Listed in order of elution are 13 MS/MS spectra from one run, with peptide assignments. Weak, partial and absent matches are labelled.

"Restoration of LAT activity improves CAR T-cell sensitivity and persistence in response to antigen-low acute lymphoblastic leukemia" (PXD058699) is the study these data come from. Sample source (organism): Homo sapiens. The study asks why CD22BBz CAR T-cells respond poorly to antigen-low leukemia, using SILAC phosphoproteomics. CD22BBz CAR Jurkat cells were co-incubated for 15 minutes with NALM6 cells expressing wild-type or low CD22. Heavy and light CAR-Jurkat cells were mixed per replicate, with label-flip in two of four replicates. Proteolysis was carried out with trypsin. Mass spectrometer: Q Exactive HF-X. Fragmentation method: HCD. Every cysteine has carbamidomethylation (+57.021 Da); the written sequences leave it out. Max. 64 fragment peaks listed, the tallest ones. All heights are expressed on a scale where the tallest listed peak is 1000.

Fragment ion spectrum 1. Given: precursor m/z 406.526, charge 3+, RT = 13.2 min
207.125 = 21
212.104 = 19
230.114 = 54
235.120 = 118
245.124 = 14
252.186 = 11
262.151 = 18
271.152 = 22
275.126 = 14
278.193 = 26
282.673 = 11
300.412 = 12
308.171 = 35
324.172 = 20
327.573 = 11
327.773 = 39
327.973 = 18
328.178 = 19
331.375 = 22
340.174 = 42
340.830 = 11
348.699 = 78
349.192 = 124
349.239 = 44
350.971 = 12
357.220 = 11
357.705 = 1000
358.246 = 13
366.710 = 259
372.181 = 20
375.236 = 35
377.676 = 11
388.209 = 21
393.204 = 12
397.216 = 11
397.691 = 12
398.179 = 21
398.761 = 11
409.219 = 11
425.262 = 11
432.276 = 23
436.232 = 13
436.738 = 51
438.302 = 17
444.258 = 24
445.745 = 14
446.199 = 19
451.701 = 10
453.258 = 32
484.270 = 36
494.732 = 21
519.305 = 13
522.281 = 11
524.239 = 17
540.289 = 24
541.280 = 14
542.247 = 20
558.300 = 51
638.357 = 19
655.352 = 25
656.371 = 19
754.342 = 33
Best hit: TQPHHST(ph)PTK(+4)
Confidence: fair
Other contenders: TQPHHS(ph)TPTK(+4) [speculative]
The fragments leave the site open.
Protein match: General transcription factor 3C polypeptide 1 (GTF3C1, Q12789); Position in protein: 508-517
Fragment ions under the best match: y(2)+ (252.186) | y(3)+ (349.239) | y(6)+ (754.342) | y(6)++ (377.676) | y(8)++ (494.732) | b(2)+ (230.114) | y(4)-H3PO4+ (432.276) | y(5)-H3PO4+ (519.305) | y(6)-H3PO4+ (656.371) | y(7)-H3PO4++ (397.216) | y(8)-H3PO4++ (445.745) | b(2)-H2O+ (212.104)

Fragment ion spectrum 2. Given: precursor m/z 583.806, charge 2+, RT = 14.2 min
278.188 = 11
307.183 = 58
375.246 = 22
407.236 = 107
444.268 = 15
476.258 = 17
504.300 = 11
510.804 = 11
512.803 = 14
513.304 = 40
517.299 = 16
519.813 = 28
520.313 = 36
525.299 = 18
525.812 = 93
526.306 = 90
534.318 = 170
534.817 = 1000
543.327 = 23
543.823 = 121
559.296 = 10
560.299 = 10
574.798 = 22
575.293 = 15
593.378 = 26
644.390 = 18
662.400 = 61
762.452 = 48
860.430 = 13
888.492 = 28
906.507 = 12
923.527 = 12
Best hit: GSR(+6)PGK(+4)S(ph)PER(+6)
Confidence: fair
Fragment ions: y(3)+ (407.236) | y(7)+ (860.430) | b(3)+ (307.183) | b(6)+ (593.378) | y(4)-H3PO4+ (476.258) | y(7)-H3PO4+ (762.452) | b(7)-H3PO4+ (662.400) | b(9)-H3PO4+ (888.492) | p-H3PO4++ (534.817) | p-H2O++ (574.798) | p-NH3++ (575.293)

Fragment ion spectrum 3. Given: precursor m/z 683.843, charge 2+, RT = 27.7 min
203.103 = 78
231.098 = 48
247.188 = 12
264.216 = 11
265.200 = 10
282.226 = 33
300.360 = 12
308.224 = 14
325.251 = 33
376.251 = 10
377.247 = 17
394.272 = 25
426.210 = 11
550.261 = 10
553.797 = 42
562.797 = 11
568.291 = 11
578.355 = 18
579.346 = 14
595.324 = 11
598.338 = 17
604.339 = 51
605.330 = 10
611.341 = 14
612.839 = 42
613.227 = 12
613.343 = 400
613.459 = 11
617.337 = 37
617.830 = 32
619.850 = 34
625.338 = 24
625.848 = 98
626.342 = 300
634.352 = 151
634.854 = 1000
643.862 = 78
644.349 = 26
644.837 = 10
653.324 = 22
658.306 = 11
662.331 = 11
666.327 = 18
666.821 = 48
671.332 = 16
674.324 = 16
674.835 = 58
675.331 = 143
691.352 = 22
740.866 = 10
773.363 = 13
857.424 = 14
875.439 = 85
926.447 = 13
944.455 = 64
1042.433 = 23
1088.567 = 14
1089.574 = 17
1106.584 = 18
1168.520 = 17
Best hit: R(+6)R(+6)S(ph)PSPYYSR(+6)
Confidence: good
Calculated mass: 1365.6689 Da; Backbone bonds with an ion: 4 of 9; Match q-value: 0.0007; Residues the ladder does not order: P4-S5, P6-Y8, S9-R10
Fragment ions: y(5)+ (691.352) | y(7)+ (875.439) | y(8)+ (1042.433) | b(2)+ (325.251) | b(8)++ (550.261) | y(5)-NH3+ (674.324) | y(7)-H2O+ (857.424) | y(8)-H3PO4+ (944.455) | y(9)-H3PO4+ (1106.584) | y(9)-H3PO4++ (553.797) | b(2)-NH3+ (308.224) | b(3)-H3PO4+ (394.272) | b(5)-H3PO4+ (578.355) | b(9)-H3PO4+ (1088.567) | p-H3PO4++ (634.854) | p-H2O++ (674.835) | p-NH3++ (675.331) | b(9)-H3PO4+ isotope (1089.574)

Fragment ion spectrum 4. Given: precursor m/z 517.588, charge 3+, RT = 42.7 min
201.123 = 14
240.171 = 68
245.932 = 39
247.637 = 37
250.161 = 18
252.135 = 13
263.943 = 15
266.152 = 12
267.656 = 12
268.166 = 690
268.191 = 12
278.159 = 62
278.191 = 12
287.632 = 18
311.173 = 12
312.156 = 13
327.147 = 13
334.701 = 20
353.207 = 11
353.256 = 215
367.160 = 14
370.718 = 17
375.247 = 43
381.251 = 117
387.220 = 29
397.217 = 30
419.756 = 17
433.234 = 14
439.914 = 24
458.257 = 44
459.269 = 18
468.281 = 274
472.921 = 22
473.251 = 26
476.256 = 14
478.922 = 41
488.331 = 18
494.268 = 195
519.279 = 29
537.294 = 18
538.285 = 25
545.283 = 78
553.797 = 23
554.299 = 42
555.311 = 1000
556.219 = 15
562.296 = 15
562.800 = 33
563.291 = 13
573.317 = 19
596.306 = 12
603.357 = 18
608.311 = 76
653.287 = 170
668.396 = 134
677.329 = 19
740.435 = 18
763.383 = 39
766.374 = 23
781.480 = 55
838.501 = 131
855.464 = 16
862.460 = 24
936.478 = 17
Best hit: QSLSS(ph)IDK(+4)NPSER(+6)
Confidence: fair
Other contenders: QSLS(ph)SIDK(+4)NPSER(+6) [speculative]
The fragments leave the site open.
Protein match: Brefeldin A-inhibited guanine nucleotide-exchange protein 2 (ARFGEF2, Q9Y6D5); Position in protein: 1510-1522
Fragment ions under the best match: y(3)+ (397.217) | y(4)+ (494.268) | y(4)++ (247.637) | y(5)+ (608.311) | y(6)+ (740.435) | y(6)++ (370.718) | y(7)+ (855.464) | y(4)-H2O+ (476.256) | y(9)-H3PO4++ (519.279) | y(10)-H3PO4++ (562.800) | b(3)-H2O+ (311.173) | b(3)-NH3+ (312.156)

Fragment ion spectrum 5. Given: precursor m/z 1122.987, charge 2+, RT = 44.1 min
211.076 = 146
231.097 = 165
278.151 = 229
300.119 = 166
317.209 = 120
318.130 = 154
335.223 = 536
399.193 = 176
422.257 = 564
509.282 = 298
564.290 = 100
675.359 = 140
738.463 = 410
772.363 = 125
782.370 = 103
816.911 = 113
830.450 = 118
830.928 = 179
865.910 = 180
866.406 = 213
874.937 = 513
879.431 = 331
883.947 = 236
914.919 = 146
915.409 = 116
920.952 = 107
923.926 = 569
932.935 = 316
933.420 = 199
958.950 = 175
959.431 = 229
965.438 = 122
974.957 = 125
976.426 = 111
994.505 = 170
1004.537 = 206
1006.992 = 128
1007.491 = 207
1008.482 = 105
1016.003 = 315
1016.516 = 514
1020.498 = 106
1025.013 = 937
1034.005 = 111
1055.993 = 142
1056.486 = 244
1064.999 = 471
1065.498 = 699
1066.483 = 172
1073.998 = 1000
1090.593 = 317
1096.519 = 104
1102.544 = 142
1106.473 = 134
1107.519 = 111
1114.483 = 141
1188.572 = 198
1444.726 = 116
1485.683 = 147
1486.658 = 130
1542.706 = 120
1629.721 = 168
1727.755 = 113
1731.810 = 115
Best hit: TESVTSGPMS(ph)PEGS(ph)PSK(+4)SPSK(+4)
Confidence: firm
Calculated mass: 2243.9510 Da; Backbone bonds with an ion: 6 of 20; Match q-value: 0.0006; Protein match: Beta-adducin (ADD2, P35612); Position in protein: 684-704; Residues the ladder does not order: T1-E2, V4-S10, P11-S14, P15-K17, P19-K21
Fragment ions: y(3)+ (335.223) | y(4)+ (422.257) | y(7)+ (738.463) | y(11)+ (1188.572) | b(2)+ (231.097) | b(3)+ (318.130) | y(3)-H2O+ (317.209) | y(11)-H3PO4+ (1090.593) | y(14)-H3PO4+ (1485.683) | y(15)-H3PO4+ (1542.706) | y(16)-H3PO4+ (1629.721) | y(17)-H3PO4++ (865.910) | y(19)-H3PO4++ (958.950) | b(3)-H2O+ (300.119) | b(4)-H2O+ (399.193) | b(10)-H3PO4+ (959.431) | p-H3PO4++ (1073.998) | p-NH3++ (1114.483) | y(17)-H3PO4++ isotope (866.406)

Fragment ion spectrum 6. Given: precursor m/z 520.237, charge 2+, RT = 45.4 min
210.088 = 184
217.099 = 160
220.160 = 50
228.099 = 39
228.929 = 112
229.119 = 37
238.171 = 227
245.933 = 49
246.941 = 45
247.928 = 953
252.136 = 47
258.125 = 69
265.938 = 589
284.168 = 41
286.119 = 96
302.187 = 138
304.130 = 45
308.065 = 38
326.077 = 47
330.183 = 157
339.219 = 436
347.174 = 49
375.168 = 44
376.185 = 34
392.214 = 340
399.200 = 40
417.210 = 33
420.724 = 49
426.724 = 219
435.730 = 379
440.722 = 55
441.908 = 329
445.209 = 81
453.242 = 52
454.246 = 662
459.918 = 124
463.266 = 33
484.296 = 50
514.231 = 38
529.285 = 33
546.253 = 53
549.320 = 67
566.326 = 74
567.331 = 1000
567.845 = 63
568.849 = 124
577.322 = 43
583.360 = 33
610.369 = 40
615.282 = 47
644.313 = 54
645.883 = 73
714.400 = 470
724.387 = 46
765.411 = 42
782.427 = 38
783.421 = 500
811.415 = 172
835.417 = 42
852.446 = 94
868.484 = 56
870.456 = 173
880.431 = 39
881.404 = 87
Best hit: ASS(ph)FLDTSK(+4)
Confidence: firm
Calculated mass: 1038.4573 Da; Backbone bonds with an ion: 6 of 8; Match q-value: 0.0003; Protein match: DmX-like protein 1 (DMXL1, Q9Y485); Position in protein: 1894-1902; Residues the ladder does not order: A1-S2, S8-K9
Fragment ions: y(2)+ (238.171) | y(3)+ (339.219) | y(4)+ (454.246) | y(5)+ (567.331) | y(5)++ (284.168) | y(6)+ (714.400) | y(7)+ (881.404) | b(3)+ (326.077) | y(2)-H2O+ (220.160) | y(5)-H2O+ (549.320) | y(7)-H3PO4+ (783.421) | y(7)-H3PO4++ (392.214) | y(8)-H3PO4+ (870.456) | y(8)-H3PO4++ (435.730) | b(3)-H3PO4+ (228.099) | b(3)-H2O+ (308.065) | b(4)-H3PO4+ (375.168) | internal LD (229.119) | internal FLD (376.185)

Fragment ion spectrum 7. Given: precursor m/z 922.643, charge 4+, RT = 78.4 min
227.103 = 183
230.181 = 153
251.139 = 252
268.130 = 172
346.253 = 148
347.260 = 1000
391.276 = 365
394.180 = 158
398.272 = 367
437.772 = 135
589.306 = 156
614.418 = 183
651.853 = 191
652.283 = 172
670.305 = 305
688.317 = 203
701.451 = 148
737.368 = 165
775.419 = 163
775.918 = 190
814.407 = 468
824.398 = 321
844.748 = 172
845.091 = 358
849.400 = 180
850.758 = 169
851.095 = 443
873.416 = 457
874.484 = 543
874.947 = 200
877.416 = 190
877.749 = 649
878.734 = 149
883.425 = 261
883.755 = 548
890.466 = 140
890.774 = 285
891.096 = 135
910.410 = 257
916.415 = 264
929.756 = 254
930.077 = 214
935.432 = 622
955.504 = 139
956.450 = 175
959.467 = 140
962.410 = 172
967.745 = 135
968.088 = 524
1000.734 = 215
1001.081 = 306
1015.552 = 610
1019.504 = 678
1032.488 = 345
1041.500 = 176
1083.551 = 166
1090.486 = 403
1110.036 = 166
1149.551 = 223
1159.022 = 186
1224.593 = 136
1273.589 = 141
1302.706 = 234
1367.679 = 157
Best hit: no peptide assigned

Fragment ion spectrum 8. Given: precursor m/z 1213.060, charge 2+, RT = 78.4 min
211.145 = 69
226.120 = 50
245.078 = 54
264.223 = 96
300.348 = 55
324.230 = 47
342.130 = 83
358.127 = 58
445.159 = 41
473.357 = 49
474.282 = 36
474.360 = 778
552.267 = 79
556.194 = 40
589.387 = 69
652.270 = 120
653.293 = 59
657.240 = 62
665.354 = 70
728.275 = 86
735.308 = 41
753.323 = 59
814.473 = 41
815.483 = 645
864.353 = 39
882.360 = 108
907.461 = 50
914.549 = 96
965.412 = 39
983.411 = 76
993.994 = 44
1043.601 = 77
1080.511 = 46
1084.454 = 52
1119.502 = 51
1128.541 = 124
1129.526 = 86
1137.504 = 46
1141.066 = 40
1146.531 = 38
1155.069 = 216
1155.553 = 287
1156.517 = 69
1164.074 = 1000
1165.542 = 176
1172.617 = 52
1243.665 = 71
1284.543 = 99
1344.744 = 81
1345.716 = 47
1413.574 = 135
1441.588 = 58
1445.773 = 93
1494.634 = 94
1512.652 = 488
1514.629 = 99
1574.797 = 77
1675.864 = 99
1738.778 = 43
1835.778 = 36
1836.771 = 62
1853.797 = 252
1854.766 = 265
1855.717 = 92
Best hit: VS(ph)GDSSHTETTAEEVPEDPLLK(+4)
Confidence: tentative
Other contenders: VSGDSS(ph)HTETTAEEVPEDPLLK(+4) [speculative]; VSGDS(ph)SHTETTAEEVPEDPLLK(+4) [speculative]
The fragments leave the site open.
Protein match: BCL-6 corepressor (BCOR, Q6W2J9); Position in protein: 1138-1159
Fragment ions under the best match: y(2)+ (264.223) | y(4)+ (474.360) | y(5)+ (589.387) | y(7)+ (815.483) | y(8)+ (914.549) | y(9)+ (1043.601) | y(11)+ (1243.665) | y(13)+ (1445.773) | y(14)+ (1574.797) | y(15)+ (1675.864) | y(18)++ (993.994) | b(3)-H3PO4+ (226.120) | b(7)-H3PO4+ (652.270) | b(8)-H3PO4+ (753.323) | b(9)-H3PO4+ (882.360) | b(10)-H3PO4+ (983.411) | b(11)-H3PO4+ (1084.454) | b(13)-H3PO4+ (1284.543) | b(14)-H3PO4+ (1413.574) | b(15)-H3PO4+ (1512.652) | p-H3PO4++ (1164.074) | internal PL (211.145) | internal ED (245.078) | internal PLL (324.230) | internal PED (342.130) | internal PEDPL (552.267) | internal PEDPLL (665.354)

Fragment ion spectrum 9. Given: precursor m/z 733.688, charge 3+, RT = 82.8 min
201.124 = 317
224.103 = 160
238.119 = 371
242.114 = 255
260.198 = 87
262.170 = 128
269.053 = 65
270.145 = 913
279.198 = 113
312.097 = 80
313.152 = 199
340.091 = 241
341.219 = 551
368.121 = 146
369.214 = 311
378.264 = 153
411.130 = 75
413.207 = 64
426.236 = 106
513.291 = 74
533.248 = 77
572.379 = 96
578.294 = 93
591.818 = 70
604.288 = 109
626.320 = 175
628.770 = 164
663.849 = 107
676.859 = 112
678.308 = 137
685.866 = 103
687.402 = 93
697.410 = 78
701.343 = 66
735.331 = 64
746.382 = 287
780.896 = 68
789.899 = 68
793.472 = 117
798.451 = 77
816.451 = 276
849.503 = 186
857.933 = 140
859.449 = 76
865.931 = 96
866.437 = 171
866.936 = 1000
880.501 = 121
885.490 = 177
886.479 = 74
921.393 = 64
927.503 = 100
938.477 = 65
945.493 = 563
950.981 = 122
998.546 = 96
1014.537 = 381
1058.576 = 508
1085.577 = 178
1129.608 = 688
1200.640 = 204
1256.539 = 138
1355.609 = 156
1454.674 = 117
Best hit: SIS(ph)VPGSPGHAMADTYAVVQK(+4)
Confidence: good
Calculated mass: 2198.0381 Da; Backbone bonds with an ion: 10 of 20; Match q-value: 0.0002; Protein match: Tyrosine-protein phosphatase non-receptor type 18 (PTPN18, Q99952); Position in protein: 339-359; Residues the ladder does not order: S1-I2, P5-G6, P8-H10, A11-M12, D14-V18, Q20-K21
Fragment ions: y(2)+ (279.198) | y(3)+ (378.264) | y(8)+ (927.503) | y(9)+ (998.546) | y(11)+ (1200.640) | y(14)++ (746.382) | y(15)++ (789.899) | y(17)++ (866.936) | b(2)+ (201.124) | b(3)+ (368.121) | y(2)-NH3+ (262.170) | y(11)-H2O++ (591.818) | y(15)-H2O++ (780.896) | y(17)-H2O++ (857.933) | y(19)-H3PO4++ (950.981) | b(3)-H3PO4+ (270.145) | b(4)-H3PO4+ (369.214) | internal PGS-H2O (224.103) | internal PGS (242.114) | internal PGSPGH (533.248)

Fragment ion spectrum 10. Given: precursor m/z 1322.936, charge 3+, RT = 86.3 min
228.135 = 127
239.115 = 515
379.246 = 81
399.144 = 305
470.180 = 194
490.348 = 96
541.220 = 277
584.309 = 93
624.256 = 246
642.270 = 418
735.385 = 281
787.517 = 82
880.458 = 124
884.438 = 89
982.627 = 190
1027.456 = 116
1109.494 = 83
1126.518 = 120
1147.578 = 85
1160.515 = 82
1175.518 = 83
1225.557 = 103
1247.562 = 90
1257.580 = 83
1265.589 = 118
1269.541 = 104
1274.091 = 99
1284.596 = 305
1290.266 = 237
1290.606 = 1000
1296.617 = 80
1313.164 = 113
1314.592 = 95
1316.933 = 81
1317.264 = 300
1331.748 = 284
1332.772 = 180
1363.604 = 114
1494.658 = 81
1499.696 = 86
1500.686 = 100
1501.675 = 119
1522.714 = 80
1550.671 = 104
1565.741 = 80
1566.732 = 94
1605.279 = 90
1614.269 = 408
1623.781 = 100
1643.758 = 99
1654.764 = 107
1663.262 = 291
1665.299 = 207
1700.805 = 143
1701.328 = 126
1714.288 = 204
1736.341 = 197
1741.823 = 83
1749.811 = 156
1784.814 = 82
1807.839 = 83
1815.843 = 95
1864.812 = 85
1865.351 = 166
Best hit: THCAATPSSSEDTETVSNSSEGR(+6)AS(ph)PHDVLETIFVR(+6)
Confidence: tentative
Other contenders: THCAATPSSSEDT(ph)ETVSNSSEGR(+6)ASPHDVLETIFVR(+6) [speculative]; THCAATPSSSEDTETVS(ph)NSSEGR(+6)ASPHDVLETIFVR(+6) [speculative]; THCAATPSSSEDTETVSNSS(ph)EGR(+6)ASPHDVLETIFVR(+6) [speculative]
The fragments leave the site open.
Fragment ions under the best match: y(11)+ (1331.748) | y(30)++ (1663.262) | y(33)++ (1784.814) | y(34)++ (1864.812) | b(2)+ (239.115) | b(3)+ (399.144) | b(4)+ (470.180) | b(5)+ (541.220) | b(6)+ (642.270) | y(21)-H3PO4++ (1147.578) | y(24)-H3PO4++ (1313.164) | y(29)-H3PO4++ (1565.741) | y(30)-H3PO4++ (1614.269) | y(30)-NH3++ (1654.764) | y(34)-H3PO4++ (1815.843) | b(6)-H2O+ (624.256) | b(25)-H3PO4++ (1269.541) | p-H3PO4+++ (1290.266) | p-H2O+++ (1316.933) | p-NH3+++ (1317.264) | p-H3PO4+++ isotope (1290.606)

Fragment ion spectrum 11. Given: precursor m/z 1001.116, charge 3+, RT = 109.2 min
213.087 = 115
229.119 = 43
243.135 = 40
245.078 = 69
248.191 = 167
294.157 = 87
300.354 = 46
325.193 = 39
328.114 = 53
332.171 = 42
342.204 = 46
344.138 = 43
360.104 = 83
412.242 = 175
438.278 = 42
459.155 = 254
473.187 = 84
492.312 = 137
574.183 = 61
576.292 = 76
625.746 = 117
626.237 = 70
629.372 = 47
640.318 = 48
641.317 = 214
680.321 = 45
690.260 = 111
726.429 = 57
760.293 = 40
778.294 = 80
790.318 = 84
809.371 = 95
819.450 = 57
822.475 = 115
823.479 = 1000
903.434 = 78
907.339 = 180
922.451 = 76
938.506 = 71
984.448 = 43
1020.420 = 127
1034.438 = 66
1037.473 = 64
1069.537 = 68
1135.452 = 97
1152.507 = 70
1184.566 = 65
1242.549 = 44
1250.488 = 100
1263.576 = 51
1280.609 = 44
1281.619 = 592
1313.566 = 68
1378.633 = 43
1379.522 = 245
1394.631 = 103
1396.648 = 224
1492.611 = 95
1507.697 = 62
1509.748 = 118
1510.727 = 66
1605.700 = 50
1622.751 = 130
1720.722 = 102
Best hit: VGHMS(ph)SVELDDELLDPDMDPPHPFPK(+4)
Confidence: fair
Other contenders: VGHMSS(ph)VELDDELLDPDMDPPHPFPK(+4) [speculative]
The fragments leave the site open.
Protein match: H(+)/Cl(-) exchange transporter 7 (CLCN7, P51798); Position in protein: 56-81
Fragment ions under the best match: y(2)+ (248.191) | y(4)+ (492.312) | y(5)+ (629.372) | y(6)+ (726.429) | y(7)+ (823.479) | y(7)++ (412.242) | y(8)+ (938.506) | y(9)+ (1069.537) | y(10)+ (1184.566) | y(11)+ (1281.619) | y(11)++ (641.317) | y(12)+ (1396.648) | y(13)+ (1509.748) | b(3)+ (294.157) | b(7)+ (778.294) | b(8)+ (907.339) | b(9)+ (1020.420) | b(10)+ (1135.452) | b(11)+ (1250.488) | b(11)++ (625.746) | b(12)+ (1379.522) | b(12)++ (690.260) | b(13)+ (1492.611) | b(14)+ (1605.700) | b(15)+ (1720.722) | y(12)-H2O+ (1378.633) | b(5)-H2O+ (574.183) | b(7)-H3PO4+ (680.321) | b(7)-H2O+ (760.293) | b(8)-H3PO4+ (809.371) | b(9)-H3PO4+ (922.451) | b(10)-H3PO4+ (1037.473) | b(11)-H3PO4+ (1152.507) | b(13)-H3PO4+ (1394.631) | b(14)-H3PO4+ (1507.697) | b(15)-H3PO4+ (1622.751) | internal DP (213.087) | internal VE (229.119) | internal EL (243.135) | internal DE (245.078) | internal DPD (328.114) | internal PPH (332.171) | internal VEL (342.204) | internal DDE (360.104) | internal DPDM (459.155) | internal ELDD (473.187) | internal PPHPF (576.292)

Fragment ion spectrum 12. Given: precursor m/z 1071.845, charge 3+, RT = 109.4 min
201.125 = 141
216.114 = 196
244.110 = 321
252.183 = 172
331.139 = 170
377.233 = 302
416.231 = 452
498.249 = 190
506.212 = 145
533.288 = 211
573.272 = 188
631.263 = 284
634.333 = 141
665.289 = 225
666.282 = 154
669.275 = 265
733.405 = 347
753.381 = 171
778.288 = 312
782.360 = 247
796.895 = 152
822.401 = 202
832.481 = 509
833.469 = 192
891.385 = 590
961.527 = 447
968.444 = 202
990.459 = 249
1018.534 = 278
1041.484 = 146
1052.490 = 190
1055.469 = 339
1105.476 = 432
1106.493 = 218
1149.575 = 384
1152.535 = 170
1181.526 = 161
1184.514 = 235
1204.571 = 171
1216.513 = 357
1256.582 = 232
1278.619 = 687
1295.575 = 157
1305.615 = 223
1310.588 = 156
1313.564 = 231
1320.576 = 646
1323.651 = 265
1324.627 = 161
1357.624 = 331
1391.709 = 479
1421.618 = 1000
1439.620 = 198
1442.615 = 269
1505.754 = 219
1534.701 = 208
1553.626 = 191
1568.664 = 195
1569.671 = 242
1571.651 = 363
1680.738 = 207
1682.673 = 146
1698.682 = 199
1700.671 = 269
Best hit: K(+4)EGISDVVEGMELNSSITSQDVLM(ox)SS(ph)PEK(+4)
Confidence: fair
Other contenders: K(+4)EGISDVVEGMELNSSITSQDVLM(ox)S(ph)SPEK(+4) [speculative]
The fragments leave the site open.
Protein match: Disks large-associated protein 5 (DLGAP5, Q15398); Position in protein: 742-770
Fragment ions under the best match: y(3)+ (377.233) | y(5)+ (631.263) | y(6)+ (778.288) | y(7)+ (891.385) | y(8)+ (990.459) | y(9)+ (1105.476) | y(11)+ (1320.576) | y(12)+ (1421.618) | y(13)+ (1534.701) | y(17)++ (968.444) | b(6)+ (634.333) | b(7)+ (733.405) | b(8)+ (832.481) | b(9)+ (961.527) | b(10)+ (1018.534) | b(11)+ (1149.575) | b(12)+ (1278.619) | b(13)+ (1391.709) | b(14)+ (1505.754) | b(14)++ (753.381) | b(15)++ (796.895) | y(5)-H3PO4+ (533.288) | y(9)-CH4SO+ (1041.484) | y(10)-NH3+ (1216.513) | y(12)-H3PO4+ (1323.651) | y(12)-CH4SO+ (1357.624) | internal IS (201.125)

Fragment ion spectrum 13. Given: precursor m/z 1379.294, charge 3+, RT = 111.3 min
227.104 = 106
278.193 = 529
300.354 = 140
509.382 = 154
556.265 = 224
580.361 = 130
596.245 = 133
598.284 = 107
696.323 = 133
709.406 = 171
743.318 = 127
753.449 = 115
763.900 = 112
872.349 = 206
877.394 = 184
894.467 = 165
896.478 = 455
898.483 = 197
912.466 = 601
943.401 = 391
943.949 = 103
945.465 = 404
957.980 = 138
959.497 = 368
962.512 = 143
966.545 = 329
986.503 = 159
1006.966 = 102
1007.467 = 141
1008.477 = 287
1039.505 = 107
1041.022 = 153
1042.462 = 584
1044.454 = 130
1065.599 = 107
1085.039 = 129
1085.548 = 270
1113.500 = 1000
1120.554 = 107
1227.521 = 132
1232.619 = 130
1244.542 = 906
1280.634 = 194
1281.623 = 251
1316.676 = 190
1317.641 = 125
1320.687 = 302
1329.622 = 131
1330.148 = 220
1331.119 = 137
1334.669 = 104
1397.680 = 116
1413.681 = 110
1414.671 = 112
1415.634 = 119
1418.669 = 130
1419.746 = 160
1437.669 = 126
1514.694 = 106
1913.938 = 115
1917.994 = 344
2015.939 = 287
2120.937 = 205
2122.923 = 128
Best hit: SNHQEFEAVAMPESLESAYPEGSQVGS(ph)EVGTVEGSTALK(+4)
Confidence: good
Calculated mass: 4134.8555 Da; Backbone bonds with an ion: 13 of 38; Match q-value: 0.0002; Protein match: Transcription termination factor 1 (TTF1, Q15361); Position in protein: 339-377; Residues the ladder does not order: S1-E5, P12-Y19, P20-V25, G26-E28, G30-V32, G34-K39
Fragment ions: y(6)+ (580.361) | y(7)+ (709.406) | y(10)+ (966.545) | y(11)+ (1065.599) | y(14)+ (1418.669) | y(20)+ (2015.939) | y(20)++ (1008.477) | b(5)+ (596.245) | b(6)+ (743.318) | b(7)+ (872.349) | b(8)+ (943.401) | b(9)+ (1042.462) | b(10)+ (1113.500) | b(11)+ (1244.542) | b(19)+ (2120.937) | y(14)-H3PO4+ (1320.687) | y(15)-H3PO4+ (1419.746) | y(20)-H3PO4+ (1917.994) | y(20)-H3PO4++ (959.497) | y(21)-H3PO4++ (1041.022) | y(28)-H3PO4++ (1397.680) | y(28)-H2O++ (1437.669) | b(11)-NH3+ (1227.521) | internal PE (227.104) | internal PESLE (556.265) | internal PEGSQV (598.284)